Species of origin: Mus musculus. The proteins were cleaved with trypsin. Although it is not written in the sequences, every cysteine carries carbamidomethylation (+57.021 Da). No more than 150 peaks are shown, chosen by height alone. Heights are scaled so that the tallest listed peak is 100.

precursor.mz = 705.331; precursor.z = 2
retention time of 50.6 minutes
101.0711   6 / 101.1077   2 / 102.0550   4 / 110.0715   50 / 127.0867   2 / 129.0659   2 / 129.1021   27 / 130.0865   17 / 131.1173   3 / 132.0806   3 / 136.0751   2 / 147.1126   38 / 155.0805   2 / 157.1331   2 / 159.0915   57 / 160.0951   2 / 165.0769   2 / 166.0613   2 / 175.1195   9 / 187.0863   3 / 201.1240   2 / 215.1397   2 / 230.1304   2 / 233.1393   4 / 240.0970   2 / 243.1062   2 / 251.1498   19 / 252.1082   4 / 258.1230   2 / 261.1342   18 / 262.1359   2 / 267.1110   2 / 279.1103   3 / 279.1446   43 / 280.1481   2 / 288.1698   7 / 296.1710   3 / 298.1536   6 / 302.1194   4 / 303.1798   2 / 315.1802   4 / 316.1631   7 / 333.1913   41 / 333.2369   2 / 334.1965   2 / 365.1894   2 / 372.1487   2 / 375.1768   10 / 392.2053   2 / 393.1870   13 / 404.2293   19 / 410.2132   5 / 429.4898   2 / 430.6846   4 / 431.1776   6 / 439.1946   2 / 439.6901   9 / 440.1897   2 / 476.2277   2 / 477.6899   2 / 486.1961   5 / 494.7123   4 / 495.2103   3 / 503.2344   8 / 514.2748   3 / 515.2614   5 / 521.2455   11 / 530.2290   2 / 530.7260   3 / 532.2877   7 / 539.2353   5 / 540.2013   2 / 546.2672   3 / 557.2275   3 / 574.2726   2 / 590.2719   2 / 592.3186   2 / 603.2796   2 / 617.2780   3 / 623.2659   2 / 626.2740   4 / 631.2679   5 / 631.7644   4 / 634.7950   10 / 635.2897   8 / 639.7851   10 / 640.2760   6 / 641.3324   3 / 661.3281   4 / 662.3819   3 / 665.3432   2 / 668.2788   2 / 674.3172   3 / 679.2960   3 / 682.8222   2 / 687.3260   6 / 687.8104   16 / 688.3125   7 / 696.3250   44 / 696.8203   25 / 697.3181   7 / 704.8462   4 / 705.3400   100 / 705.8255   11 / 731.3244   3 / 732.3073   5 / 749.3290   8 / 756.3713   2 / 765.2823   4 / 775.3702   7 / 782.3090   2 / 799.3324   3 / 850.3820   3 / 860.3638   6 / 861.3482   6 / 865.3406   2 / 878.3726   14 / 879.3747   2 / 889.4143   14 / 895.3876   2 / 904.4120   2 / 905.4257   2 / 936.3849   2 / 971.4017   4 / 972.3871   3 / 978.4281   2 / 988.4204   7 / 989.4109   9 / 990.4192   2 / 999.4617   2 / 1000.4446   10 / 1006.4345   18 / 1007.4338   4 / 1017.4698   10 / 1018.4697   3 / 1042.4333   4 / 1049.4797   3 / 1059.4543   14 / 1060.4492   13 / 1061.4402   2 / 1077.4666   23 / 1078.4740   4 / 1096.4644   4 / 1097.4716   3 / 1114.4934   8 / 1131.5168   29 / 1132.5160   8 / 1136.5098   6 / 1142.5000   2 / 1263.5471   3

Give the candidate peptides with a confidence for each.
(+27.99)-IHNQNNEQAWK
Match probability: 90%

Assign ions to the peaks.
y1 147.1126
y2 333.1913
y3 404.2293
y4 532.2877
y5 661.3281
y6 775.3702
y7 889.4143
y8 1017.4698
y9 1131.5168
y10 2+ 634.7950
b2 279.1446
b3 393.1870
b4 521.2455
b6 749.3290
b7 878.3726
b7 2+ 439.6901
b8 1006.4345
b9 1077.4666
b9 2+ 539.2353
b10 1263.5471
y1-H2O 129.1021
y1-NH3 130.0865
y2-H2O 315.1802
y2-NH3 316.1631
y4-H2O 514.2748
y4-NH3 515.2614
y8-H2O 999.4617
y8-NH3 1000.4446
y9-NH3 1114.4934
y10-NH3 2+ 626.2740
b2-H2O 261.1342
b3-H2O 375.1768
b4-H2O 503.2344
b5-H2O 617.2780
b6-H2O 731.3244
b6-NH3 732.3073
b7-H2O 860.3638
b7-NH3 861.3482
b7-H2O 2+ 430.6846
b7-NH3 2+ 431.1776
b8-H2O 988.4204
b8-NH3 989.4109
b8-H2O 2+ 494.7123
b9-H2O 1059.4543
b9-H2O 2+ 530.2290
b9-NH3 2+ 530.7260
b10-H2O 2+ 623.2659
a2 251.1498
a3 365.1894
a7 850.3820
a9 1049.4797
precursor-H2O 2+ 696.3250
AW-CO internal 230.1304
NQ internal 243.1062
HN internal 252.1082
AW internal 258.1230
NEQ internal 372.1487
QNNE internal 486.1961
imm. Q 101.0711
imm. K 101.1077
imm. E 102.0550
imm. H 110.0715
imm. W 159.0915
imm. W isotope 160.0951
b2-H2O isotope 262.1359
b2 isotope 280.1481
y2 isotope 334.1965
b7 2+ isotope 440.1897
b8-H2O 2+ isotope 495.2103
precursor-H2O 2+ isotope 696.8203
precursor-H2O 2+ 2nd isotope 697.3181
b7 isotope 879.3747
b8-NH3 isotope 990.4192
b8 isotope 1007.4338
y8 isotope 1018.4697
b9-H2O isotope 1060.4492
b9 isotope 1078.4740
y9 isotope 1132.5160

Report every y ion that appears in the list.
y1, y2, y3, y4, y5, y6, y7, y8, y9 and y10.

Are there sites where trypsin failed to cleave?
No.